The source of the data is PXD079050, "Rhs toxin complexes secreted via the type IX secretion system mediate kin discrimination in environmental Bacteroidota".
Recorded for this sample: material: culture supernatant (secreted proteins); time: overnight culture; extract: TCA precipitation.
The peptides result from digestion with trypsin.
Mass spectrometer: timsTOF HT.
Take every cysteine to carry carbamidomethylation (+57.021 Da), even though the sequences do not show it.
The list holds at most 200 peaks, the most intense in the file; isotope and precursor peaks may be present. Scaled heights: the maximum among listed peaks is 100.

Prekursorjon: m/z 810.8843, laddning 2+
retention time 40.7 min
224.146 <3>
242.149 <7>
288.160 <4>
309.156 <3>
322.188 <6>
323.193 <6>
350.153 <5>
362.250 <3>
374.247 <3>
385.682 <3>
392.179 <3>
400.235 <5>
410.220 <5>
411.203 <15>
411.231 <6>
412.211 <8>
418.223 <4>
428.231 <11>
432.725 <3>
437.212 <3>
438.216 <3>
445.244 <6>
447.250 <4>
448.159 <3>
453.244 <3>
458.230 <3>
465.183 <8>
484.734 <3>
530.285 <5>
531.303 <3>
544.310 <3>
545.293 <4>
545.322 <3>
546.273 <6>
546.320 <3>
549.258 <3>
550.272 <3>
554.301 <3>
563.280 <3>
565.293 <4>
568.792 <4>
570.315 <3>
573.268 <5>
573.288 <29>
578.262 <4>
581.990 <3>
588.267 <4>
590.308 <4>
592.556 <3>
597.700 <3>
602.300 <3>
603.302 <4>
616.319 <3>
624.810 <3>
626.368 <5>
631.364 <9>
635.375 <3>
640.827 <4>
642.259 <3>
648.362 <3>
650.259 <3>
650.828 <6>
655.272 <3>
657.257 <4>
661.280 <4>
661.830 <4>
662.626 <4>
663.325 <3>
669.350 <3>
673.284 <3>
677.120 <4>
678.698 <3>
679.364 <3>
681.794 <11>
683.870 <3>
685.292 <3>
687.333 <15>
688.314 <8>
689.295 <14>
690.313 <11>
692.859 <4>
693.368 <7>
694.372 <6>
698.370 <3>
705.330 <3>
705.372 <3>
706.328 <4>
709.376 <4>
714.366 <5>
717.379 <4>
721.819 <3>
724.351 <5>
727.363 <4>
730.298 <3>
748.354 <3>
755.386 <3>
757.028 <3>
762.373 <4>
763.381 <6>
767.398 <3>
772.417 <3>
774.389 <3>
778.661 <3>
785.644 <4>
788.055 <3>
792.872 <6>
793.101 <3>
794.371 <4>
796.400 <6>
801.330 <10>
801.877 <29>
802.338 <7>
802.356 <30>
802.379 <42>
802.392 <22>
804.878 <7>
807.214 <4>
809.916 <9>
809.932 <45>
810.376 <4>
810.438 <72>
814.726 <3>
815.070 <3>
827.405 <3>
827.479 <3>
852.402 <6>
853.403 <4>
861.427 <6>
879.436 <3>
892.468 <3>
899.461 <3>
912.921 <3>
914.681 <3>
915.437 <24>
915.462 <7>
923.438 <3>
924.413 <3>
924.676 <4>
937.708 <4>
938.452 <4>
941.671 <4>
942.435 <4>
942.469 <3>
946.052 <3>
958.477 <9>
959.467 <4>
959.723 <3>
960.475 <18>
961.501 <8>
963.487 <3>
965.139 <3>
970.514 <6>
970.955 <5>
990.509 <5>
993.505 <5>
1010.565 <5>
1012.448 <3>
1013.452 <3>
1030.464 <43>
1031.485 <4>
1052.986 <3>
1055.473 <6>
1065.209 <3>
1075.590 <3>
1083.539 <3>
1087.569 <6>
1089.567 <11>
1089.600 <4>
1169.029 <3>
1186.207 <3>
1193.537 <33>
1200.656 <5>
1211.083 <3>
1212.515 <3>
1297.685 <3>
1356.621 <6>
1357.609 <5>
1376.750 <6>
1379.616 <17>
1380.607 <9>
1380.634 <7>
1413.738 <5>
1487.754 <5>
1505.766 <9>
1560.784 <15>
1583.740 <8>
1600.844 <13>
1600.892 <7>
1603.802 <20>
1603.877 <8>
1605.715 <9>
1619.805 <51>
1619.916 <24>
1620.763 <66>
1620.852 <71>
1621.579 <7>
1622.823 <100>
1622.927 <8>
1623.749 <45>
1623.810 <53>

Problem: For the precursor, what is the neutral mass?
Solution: With 1.00728 as the proton mass, (m/z − 1.00728) × 2 = 1619.754 Da.

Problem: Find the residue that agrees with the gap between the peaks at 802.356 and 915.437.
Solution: Taking the difference yields 113.081, in agreement with leucine or isoleucine (L/I), residue mass 113.084.

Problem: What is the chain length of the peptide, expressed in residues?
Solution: Residue count: 13.

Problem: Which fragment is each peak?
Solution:
242.149  b2
400.235  a3
410.220  b3-H2O
411.203  b3-NH3
428.231  b3
458.230  y8^2+
573.288  y5
578.262  internal IWYD
588.267  y10-H2O^2+
681.794  y11-NH3^2+
687.333  y6
688.314  b5-H2O
689.295  b5-NH3
690.313  y11^2+
706.328  b5
801.877  parent-H2O^2+
802.356  y7
802.379  b6-NH3
915.437  y8
1012.448  y9-H2O
1013.452  y9-NH3
1030.464  y9
1193.537  y10
1379.616  y11
1620.763  parent

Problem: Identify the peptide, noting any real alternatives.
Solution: QIWYDLDNPEEAK [confident]

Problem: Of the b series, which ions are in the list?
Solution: b2, b3 and b5.